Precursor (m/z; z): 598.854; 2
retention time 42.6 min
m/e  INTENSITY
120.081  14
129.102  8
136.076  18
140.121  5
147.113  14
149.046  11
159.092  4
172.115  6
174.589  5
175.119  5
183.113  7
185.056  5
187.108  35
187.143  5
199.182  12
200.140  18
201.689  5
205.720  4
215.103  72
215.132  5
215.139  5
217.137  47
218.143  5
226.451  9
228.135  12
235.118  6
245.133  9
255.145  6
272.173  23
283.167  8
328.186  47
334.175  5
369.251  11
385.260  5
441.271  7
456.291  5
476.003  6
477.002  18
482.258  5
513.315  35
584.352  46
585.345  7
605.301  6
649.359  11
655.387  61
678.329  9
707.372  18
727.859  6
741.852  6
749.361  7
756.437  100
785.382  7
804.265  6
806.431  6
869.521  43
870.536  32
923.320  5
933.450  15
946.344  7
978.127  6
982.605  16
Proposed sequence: DVLLTAAGAIPR
Confidence: confident
PTMs: none; Calculated mass: 1195.6925 Da; Intensity explained: 54%; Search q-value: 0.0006; Order taken from the database: D1-V2
Ion assignments:
mz,ion
175.119,y1
187.108,a2
187.143,internal LT-CO
215.103,b2
215.139,internal LT
255.145,y2-NH3
272.173,y2
328.186,b3
385.260,y3
441.271,b4
456.291,y4
513.315,y5
584.352,y6
655.387,y7
756.437,y8
869.521,y9
982.605,y10

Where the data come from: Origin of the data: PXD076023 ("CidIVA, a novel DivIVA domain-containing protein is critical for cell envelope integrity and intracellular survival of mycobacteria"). Sample details: organism: Mycobacterium smegmatis; material: cell lysate immunoprecipitate; treatment: anti-FLAG pull-down; time: 12 h growth. The digesting enzyme was trypsin. Note that the data were acquired on orbitrap with HCD fragmentation.